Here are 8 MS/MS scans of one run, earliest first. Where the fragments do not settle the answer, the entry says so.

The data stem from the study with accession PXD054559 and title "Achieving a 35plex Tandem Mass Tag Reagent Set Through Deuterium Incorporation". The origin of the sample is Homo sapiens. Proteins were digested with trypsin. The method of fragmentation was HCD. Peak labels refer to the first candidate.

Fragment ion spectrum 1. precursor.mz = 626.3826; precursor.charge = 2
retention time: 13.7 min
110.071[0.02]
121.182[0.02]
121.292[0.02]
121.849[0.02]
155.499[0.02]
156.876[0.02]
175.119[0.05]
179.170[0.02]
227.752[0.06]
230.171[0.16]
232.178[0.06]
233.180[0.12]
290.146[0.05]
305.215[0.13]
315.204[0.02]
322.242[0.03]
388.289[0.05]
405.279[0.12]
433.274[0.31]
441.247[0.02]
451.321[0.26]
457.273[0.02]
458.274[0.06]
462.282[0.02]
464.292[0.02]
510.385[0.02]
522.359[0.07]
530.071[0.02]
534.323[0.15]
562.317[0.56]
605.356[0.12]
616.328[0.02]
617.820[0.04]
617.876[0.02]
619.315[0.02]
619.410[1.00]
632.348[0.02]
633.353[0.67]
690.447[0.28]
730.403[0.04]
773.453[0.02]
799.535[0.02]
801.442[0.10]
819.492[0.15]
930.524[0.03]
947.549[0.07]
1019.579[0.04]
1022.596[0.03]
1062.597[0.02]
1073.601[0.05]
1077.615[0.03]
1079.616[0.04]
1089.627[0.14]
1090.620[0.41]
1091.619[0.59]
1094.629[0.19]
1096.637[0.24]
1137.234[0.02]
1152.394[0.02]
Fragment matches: {"y3": 619.410, "b4": 633.353, "b3": 562.317, "b2": 433.274, "y4": 690.447, "y1": 451.321, "y5": 819.492, "a3": 534.323, "intact tag": 305.215, "a4": 605.356, "a2": 405.279, "b6": 801.442, "y2": 522.359, "b5": 730.403, "a6": 773.453}
Rank 1: [TMTpro]-GAEAPAK[TMTpro] - leaning
Precursor neutral mass: 1250.751 Da

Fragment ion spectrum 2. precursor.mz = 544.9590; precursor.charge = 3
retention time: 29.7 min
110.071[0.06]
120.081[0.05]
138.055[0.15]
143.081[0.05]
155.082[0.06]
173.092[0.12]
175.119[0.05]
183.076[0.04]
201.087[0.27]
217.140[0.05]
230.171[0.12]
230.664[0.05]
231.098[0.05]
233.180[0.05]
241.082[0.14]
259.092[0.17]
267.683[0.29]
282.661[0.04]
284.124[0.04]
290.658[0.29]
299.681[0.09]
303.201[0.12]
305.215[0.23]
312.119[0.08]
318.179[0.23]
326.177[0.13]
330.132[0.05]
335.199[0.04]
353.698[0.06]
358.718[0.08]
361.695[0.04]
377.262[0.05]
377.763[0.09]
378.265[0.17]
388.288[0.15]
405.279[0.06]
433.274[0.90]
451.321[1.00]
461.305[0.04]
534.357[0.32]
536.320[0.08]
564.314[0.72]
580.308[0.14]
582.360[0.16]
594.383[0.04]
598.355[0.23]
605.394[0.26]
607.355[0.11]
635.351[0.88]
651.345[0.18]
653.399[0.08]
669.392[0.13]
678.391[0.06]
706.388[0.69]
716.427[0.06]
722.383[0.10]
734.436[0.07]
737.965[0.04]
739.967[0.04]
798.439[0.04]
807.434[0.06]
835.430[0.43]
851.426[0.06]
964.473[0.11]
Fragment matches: {"y1": 451.321, "b1": 433.274, "b3": 635.351, "b2": 564.314, "b4": 706.388, "b5": 835.430, "y2-CH4SO": 534.357, "y2-CH4SO++": 267.683, "AE internal": 201.087, "y3-CH4SO": 605.394, "intact tag": 305.215, "y2": 598.355, "EE internal": 259.092, "EE-H2O internal": 241.082, "y3": 669.392, "AE-CO internal": 173.092, "y3-CH4SO++": 303.201, "b6": 964.473, "a3": 607.355, "y2++": 299.681, "a2": 536.320, "AEE-H2O internal": 312.119, "y4-CH4SO": 734.436, "a4": 678.391, "a1": 405.279, "a5": 807.434, "AEE internal": 330.132, "AA internal": 143.081, "EE-CO internal": 231.098, "y4": 798.439, "AE-H2O internal": 183.076, "y3++": 335.199}
Rank 1: [TMTpro]-QMAAEEAM[Oxidation]K[TMTpro] - confident
Precursor neutral mass: 1631.855 Da

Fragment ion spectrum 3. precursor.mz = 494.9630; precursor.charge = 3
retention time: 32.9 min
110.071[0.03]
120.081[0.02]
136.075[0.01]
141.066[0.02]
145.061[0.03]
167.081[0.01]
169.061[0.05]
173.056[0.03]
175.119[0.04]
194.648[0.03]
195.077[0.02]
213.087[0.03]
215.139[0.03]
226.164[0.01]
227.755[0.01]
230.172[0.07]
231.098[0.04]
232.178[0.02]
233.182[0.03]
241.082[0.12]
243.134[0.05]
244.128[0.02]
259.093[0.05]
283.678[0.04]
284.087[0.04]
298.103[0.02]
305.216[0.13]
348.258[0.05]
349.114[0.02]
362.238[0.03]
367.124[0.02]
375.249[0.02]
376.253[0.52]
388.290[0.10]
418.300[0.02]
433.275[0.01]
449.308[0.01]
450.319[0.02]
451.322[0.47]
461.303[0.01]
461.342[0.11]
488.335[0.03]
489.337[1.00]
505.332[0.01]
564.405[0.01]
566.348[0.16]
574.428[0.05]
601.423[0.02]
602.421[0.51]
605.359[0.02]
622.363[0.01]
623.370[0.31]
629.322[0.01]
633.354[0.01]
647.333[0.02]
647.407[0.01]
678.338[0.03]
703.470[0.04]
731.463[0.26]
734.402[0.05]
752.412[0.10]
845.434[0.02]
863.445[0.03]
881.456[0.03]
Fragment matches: {"b2": 489.337, "b1": 376.253, "b3": 602.421, "y1": 451.322, "y3": 623.370, "b4": 731.463, "y2": 566.348, "intact tag": 305.216, "EE-H2O internal": 241.082, "a2": 461.342, "y4": 752.412, "a1": 348.258, "IE internal": 243.134, "a3": 574.428, "y4-H2O": 734.402, "EE internal": 259.093, "EE-CO internal": 231.098, "a4": 703.470, "y2++": 283.678, "GD internal": 173.056, "IE-CO internal": 215.139, "GD-CO internal": 145.061, "y5-H2O": 863.445, "y5": 881.456, "y3-H2O": 605.359, "y1++": 226.164}
Rank 1: [TMTpro]-AIIEEGDK[TMTpro] - confident
Precursor neutral mass: 1481.867 Da

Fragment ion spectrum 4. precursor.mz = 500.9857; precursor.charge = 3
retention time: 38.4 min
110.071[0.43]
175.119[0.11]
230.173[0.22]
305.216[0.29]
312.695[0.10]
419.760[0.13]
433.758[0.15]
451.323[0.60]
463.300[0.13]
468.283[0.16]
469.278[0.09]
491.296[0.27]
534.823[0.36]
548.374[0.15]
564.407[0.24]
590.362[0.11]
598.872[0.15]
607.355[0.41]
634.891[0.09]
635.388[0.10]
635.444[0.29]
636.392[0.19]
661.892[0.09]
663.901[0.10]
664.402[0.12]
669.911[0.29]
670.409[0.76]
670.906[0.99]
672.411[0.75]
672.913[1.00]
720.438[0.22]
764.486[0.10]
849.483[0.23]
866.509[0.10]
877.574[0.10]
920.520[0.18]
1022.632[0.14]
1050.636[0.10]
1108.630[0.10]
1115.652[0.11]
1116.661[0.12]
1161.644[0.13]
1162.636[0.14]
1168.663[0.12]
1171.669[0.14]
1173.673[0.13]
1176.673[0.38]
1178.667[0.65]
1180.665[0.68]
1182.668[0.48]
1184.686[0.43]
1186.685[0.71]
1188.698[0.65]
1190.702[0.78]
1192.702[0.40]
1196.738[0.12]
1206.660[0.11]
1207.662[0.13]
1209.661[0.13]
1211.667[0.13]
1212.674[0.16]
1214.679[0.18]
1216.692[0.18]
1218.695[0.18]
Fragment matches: {"y1": 451.323, "b2-NH3": 607.355, "intact tag": 305.216, "y3": 635.444, "y2": 564.407, "b4-NH3": 849.483, "b3-NH3": 720.438, "b5-NH3": 920.520, "b1": 468.283, "b4++": 433.758, "a6": 1022.632, "b4": 866.509, "y5": 877.574, "b6": 1050.636, "y4": 764.486, "b2++": 312.695, "b5++": 469.278}
Rank 1: [TMTpro]-YRLEALK[TMTpro] - confident
Precursor neutral mass: 1499.935 Da

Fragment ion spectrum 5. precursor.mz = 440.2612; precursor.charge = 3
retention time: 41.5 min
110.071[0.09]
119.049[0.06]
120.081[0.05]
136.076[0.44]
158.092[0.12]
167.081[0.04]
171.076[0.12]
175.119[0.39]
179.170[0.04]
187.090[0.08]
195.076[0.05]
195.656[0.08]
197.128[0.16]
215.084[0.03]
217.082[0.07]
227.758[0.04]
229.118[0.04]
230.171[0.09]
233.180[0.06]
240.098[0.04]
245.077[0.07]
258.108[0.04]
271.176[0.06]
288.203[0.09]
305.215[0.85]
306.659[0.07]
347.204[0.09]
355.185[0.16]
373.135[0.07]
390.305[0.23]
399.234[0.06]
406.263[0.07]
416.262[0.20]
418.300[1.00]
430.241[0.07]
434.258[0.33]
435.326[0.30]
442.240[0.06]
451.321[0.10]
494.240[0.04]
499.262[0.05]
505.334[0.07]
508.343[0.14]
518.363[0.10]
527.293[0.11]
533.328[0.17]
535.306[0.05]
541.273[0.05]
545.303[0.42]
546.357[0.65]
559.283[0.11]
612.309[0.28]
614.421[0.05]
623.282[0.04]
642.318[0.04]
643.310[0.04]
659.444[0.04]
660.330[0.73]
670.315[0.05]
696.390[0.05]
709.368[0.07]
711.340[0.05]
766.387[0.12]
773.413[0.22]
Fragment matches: {"b1": 418.300, "intact tag": 305.215, "y5": 660.330, "b2": 546.357, "y4": 545.303, "y1": 175.119, "p-H2O+++": 434.258, "a1": 390.305, "y6": 773.413, "y3": 416.262, "y1-NH3": 158.092, "y4-H2O": 527.293, "a2": 518.363, "y2": 288.203, "DE internal": 245.077, "DEQ internal": 373.135, "DE-CO internal": 217.082, "y3-NH3": 399.234, "y2-NH3": 271.176, "y7-H2O++": 442.240, "EQ-H2O internal": 240.098, "EQ internal": 258.108, "y5-H2O": 642.318, "ID internal": 229.118, "y5-NH3": 643.310, "b3": 659.444}
Rank 1: [TMTpro]-LQIDEQLR - confident
Precursor neutral mass: 1317.762 Da

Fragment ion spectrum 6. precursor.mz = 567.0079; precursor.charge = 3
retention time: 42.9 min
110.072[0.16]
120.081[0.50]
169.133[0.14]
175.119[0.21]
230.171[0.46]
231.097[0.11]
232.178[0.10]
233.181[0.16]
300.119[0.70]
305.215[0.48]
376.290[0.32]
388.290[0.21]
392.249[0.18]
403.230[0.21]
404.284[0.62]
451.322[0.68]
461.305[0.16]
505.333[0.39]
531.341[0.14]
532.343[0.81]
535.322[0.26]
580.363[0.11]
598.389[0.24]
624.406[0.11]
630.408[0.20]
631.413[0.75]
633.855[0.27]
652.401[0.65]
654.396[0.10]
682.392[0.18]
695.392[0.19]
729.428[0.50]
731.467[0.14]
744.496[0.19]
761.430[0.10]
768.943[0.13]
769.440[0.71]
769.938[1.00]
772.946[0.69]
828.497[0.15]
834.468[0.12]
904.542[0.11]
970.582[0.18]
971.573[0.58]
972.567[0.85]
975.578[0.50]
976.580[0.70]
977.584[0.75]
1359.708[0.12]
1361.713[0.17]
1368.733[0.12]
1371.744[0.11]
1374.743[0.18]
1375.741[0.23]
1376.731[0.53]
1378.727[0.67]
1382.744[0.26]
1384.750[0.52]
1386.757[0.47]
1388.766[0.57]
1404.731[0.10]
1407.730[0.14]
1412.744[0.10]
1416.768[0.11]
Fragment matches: {"y1": 451.322, "b3": 652.401, "imm. F": 120.081, "intact tag": 305.215, "b2": 505.333, "y3": 695.392, "b1": 392.249, "y4-NH3": 834.468, "a3": 624.406, "y2": 580.363}
Rank 1: [TMTpro]-SLFPVRDEK[TMTpro] - fairly confident
Precursor neutral mass: 1698.002 Da

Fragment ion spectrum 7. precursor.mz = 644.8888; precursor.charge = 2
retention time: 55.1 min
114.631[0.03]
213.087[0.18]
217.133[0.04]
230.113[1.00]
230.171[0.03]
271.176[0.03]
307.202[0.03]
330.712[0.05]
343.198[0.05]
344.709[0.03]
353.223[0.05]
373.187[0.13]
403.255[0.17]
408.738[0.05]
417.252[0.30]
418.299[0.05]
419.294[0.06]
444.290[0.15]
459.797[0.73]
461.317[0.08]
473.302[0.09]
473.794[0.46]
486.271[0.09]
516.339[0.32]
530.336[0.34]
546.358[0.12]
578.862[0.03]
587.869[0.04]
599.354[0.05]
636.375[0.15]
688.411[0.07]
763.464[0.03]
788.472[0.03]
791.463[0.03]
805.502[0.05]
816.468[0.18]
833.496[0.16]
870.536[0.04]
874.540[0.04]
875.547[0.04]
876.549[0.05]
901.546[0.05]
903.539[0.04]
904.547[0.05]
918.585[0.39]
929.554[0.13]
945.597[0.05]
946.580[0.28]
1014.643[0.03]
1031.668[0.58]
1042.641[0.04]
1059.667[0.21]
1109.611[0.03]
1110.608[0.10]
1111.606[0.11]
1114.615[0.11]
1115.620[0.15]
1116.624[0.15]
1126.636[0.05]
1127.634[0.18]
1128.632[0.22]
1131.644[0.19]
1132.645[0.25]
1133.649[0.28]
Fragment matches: {"y2": 230.113, "a6": 1031.668, "b5++": 473.794, "a5": 918.585, "b6++": 530.336, "b4++": 417.252, "b5": 946.580, "b6": 1059.667, "y2-NH3": 213.087, "b4-NH3": 816.468, "b4": 833.496, "p-NH3++": 636.375, "PFQ internal": 373.187, "b5-NH3": 929.554, "PFQL internal": 486.271, "b1": 461.317, "b3-NH3": 688.411, "b4-NH3++": 408.738, "y3": 343.198, "a4": 805.502, "PFQLL internal": 599.354, "b6-NH3": 1042.641, "b7++": 578.862}
Rank 1: [TMTpro]-RPFQLLPN - fairly confident
Precursor neutral mass: 1287.763 Da

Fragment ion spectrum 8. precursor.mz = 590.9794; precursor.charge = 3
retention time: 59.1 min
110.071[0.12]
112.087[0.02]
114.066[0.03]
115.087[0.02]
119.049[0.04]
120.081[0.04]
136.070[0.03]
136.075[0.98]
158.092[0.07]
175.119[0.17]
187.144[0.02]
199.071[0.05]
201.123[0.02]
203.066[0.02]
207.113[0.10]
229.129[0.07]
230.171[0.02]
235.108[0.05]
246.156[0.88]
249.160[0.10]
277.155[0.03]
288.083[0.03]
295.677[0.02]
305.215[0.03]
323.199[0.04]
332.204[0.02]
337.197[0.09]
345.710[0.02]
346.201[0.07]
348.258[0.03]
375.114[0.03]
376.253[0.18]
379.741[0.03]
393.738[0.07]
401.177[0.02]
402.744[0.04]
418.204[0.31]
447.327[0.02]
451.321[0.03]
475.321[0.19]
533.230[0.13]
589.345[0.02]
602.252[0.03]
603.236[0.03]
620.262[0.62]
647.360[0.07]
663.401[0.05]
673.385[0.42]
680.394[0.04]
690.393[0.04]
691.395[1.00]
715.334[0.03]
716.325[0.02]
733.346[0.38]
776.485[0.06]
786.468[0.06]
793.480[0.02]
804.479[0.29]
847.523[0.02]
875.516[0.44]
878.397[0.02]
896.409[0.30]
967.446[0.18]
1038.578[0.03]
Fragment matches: {"b4": 691.395, "imm. Y": 136.075, "y2": 246.156, "y6": 620.262, "b6": 875.516, "b4-H2O": 673.385, "y7": 733.346, "y4": 418.204, "y8": 896.409, "b5": 804.479, "b2": 475.321, "y9": 967.446, "b1": 376.253, "y1": 175.119, "y5": 533.230, "AY-CO internal": 207.113, "YL-CO internal": 249.160, "y1-NH3": 158.092, "y2-NH3": 229.129, "a5": 776.485, "b5-H2O": 786.468, "a4": 663.401, "AY internal": 235.108, "y6-NH3": 603.236, "SDGD internal": 375.114, "y7-H2O": 715.334, "b7": 1038.578, "a1": 348.258, "intact tag": 305.215, "DGD internal": 288.083, "y6-H2O": 602.252, "YL internal": 277.155, "y4-NH3": 401.177, "a6": 847.523, "imm. R-NH3": 112.087, "LS internal": 201.123, "SD internal": 203.066, "y7-NH3": 716.325, "a2": 447.327, "y8-H2O": 878.397}
Rank 1: [TMTpro]-AVDTLAYLSDGDAR - confident
Precursor neutral mass: 1769.916 Da